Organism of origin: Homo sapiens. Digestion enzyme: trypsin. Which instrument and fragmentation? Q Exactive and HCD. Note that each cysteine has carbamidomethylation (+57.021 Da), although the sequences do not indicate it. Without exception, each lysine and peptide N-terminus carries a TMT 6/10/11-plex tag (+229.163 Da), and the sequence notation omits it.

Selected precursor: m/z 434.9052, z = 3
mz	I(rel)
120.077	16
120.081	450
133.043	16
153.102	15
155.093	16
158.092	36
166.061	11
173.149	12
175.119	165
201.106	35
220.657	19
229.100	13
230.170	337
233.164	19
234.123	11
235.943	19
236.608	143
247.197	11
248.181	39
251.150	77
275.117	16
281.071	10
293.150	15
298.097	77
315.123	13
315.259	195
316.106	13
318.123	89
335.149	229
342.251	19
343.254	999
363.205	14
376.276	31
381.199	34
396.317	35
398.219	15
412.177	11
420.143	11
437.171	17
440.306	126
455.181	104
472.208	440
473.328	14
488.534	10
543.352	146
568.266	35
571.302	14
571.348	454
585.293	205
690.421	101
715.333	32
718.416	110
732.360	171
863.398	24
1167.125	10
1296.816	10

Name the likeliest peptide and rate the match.
LPMFLHCR 99%

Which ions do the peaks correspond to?
343.254 b1 | 571.348 b3 | 120.081 Imm-F | 472.208 y3 | 230.170 tag ion | 335.149 y2 | 585.293 y4 | 315.259 a1 | 732.360 y5 | 175.119 y1 | 543.352 a3 | 236.608 y3++ | 440.306 b2 | 718.416 b4 | 455.181 y3-NH3 | 690.421 a4 | 318.123 y2-NH3 | 298.097 int(HC) | 251.150 int(LH) | 158.092 y1-NH3 | 201.106 int(PM-CO) | 568.266 y4-NH3 | 715.333 y5-NH3 | 863.398 y6 | 133.043 Imm-C(cam) | 293.150 y4++ | 398.219 int(FLH) | 229.100 int(PM)